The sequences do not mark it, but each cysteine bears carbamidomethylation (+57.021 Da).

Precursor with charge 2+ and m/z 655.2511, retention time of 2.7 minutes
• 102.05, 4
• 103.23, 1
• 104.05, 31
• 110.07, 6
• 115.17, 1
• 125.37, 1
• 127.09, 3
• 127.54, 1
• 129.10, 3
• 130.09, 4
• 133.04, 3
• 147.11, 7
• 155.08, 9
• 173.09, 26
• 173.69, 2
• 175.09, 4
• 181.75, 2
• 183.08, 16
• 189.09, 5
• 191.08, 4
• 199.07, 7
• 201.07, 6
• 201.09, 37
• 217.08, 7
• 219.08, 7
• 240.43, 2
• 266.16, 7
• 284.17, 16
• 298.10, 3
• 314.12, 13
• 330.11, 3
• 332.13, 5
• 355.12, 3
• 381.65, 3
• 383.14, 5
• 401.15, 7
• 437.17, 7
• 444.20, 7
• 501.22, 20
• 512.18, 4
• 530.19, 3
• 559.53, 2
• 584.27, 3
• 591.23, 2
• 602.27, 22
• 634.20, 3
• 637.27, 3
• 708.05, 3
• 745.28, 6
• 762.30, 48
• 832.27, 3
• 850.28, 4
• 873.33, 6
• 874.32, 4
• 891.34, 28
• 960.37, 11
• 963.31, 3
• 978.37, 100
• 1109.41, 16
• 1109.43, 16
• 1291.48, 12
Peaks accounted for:
- y1, 147.11
- y2, 284.17
- y3, 444.20
- y4, 501.22
- y5, 602.27
- y6, 762.30
- y6²⁺, 381.65
- y7, 891.34
- y8, 978.37
- y9, 1109.41
- b2, 201.09
- b3, 332.13
- y1-H2O, 129.10
- y1-NH3, 130.09
- y2-H2O, 266.16
- y6-NH3, 745.28
- y7-H2O, 873.33
- y7-NH3, 874.32
- y7-H2O²⁺, 437.17
- y8-H2O, 960.37
- b2-H2O, 183.08
- b3-H2O, 314.12
- b4-H2O, 401.15
- b5-H2O, 530.19
- a1, 102.05
- a2, 173.09
- int. SE-CO, 189.09
- int. MS-CO, 191.08
- int. SE-H2O, 199.07
- int. MS-H2O, 201.07
- int. SE, 217.08
- int. MS, 219.08
- int. CH, 298.10
- int. GCH, 355.12
- imm. M, 104.05
- imm. H, 110.07
- imm. C(cam), 133.04
Call: EAMSECTGCHK (near certain, 99%)
Elemental formula: C49H80N16O20S3
Calculated monoisotopic mass: 1308.4897 Da
Matched intensity: 85%
Bond coverage: 9 of 10
Observed mass: 1308.488 Da

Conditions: The study provides deep-scale proteomes of cell lines used in SARS-CoV-2 research (Calu-3, Caco-2, ACE2-transfected A549 and Vero E6) and follows proteome changes in Vero E6 cells on viral infection. It also builds spectral libraries for DIA and PRM assays of SARS-CoV-2 proteins. The digesting enzyme was trypsin. MS/MS acquired on Orbitrap Fusion Lumos.